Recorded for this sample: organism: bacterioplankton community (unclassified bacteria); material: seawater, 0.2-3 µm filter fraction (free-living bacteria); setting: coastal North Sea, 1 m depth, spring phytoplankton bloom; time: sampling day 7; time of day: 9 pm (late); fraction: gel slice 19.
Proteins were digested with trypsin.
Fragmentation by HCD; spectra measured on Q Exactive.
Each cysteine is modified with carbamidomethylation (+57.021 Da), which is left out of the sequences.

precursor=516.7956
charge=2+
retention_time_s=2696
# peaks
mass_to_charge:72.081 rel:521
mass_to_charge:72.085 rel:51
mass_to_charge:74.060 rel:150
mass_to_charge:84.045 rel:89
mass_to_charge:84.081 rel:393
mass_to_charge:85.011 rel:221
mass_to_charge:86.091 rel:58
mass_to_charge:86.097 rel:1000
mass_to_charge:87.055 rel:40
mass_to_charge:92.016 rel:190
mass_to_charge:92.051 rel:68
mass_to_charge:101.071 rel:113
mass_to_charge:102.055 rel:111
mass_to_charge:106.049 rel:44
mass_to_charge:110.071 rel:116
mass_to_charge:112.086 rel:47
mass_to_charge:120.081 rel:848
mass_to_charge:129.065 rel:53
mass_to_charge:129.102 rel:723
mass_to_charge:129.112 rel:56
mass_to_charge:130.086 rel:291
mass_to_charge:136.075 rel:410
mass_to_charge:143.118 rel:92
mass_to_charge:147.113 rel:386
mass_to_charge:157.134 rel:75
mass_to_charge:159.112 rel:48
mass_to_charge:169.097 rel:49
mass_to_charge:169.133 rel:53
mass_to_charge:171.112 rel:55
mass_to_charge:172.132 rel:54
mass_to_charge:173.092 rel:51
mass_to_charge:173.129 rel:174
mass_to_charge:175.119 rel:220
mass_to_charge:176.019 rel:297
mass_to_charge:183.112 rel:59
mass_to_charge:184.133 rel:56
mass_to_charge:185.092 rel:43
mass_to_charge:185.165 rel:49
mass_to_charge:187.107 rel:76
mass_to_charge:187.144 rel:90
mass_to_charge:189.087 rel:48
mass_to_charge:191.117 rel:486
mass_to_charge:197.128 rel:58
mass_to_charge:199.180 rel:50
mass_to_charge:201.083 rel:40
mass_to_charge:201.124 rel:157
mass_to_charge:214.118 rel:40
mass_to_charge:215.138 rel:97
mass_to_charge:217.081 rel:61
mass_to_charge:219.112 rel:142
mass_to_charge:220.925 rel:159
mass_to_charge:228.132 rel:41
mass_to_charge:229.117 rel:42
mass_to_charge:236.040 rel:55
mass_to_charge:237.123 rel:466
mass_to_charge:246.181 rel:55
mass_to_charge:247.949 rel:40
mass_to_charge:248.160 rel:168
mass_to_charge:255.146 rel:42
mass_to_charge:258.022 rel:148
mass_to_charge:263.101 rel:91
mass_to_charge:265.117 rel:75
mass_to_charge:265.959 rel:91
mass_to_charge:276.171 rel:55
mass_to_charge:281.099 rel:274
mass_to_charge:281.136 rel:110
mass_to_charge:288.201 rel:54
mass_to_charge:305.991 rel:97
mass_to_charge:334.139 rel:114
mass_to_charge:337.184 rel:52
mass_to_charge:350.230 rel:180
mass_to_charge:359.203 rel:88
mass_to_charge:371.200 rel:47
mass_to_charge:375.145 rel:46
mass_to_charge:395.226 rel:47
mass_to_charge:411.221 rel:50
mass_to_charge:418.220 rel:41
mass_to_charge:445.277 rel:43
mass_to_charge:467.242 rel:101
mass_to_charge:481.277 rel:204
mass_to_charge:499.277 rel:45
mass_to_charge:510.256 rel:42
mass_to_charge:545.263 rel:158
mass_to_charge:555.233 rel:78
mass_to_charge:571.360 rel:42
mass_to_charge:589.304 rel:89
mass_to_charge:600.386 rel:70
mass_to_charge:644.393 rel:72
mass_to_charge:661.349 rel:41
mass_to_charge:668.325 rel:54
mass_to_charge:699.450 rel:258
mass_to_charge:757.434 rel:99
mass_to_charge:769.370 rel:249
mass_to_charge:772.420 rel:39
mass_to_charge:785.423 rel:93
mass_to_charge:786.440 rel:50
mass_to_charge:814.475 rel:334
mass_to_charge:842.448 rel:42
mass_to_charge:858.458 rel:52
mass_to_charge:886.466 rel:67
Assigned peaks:
72.081  imm V
74.060  imm T
84.081  imm K-NH3
112.086  imm R-NH3
120.081  imm F
129.102  y1-H2O
129.112  imm R
130.086  y1-NH3
147.113  y1
191.117  a2
219.112  b2
248.160  y2
334.139  b3
350.230  y6++
481.277  y8++
589.304  b5
600.386  y5
699.450  y6
757.434  a7
785.423  b7
814.475  y7
Sequences that fit: {"AFDVRPVTK": "secure, 99%"}
PTMs: none | Formula: C47H77N13O13 | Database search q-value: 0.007 | Order not shown by the fragments: P6-V7